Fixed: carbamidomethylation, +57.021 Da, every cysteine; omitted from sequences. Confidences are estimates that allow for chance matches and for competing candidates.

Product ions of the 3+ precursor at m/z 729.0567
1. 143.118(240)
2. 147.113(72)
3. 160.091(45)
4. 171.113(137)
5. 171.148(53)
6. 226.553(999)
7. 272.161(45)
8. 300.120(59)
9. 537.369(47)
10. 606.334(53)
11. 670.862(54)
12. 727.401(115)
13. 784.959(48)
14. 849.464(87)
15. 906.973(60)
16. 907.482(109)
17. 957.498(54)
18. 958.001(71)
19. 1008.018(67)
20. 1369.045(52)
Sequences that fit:
* GITTDMIIEGSRPSGLPELAK (prob. 90%)
Elemental formula: C94H161N25O32S
Bonds covered: 8 of 20
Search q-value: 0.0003
Species: Fervidobacterium pennivorans
Measured neutral mass: 2184.148 Da
Order not shown by the fragments: G1-I2, M6-I7, G10-A20
Identified fragments:
147.113  y1
606.334  y12²⁺
670.862  y13²⁺
727.401  y14²⁺
849.464  y16²⁺
906.973  y17²⁺
957.498  y18²⁺
1008.018  y19²⁺
171.113  b2
272.161  b3
143.118  a2
907.482  y17²⁺ 13C
958.001  y18²⁺ 13C

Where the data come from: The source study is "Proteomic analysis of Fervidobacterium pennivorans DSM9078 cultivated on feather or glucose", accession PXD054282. Organism: Fervidobacterium pennivorans DSM 9078. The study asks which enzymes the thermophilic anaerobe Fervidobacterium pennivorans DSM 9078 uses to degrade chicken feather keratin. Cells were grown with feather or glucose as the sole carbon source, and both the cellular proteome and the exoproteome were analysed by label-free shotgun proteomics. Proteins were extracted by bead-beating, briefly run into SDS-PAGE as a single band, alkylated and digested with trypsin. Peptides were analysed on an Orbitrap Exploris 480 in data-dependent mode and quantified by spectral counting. Conditions of this sample: strain: DSM 9078; genome: CP003260. The proteins underwent trypsin digestion. Which instrument? Orbitrap Exploris 480.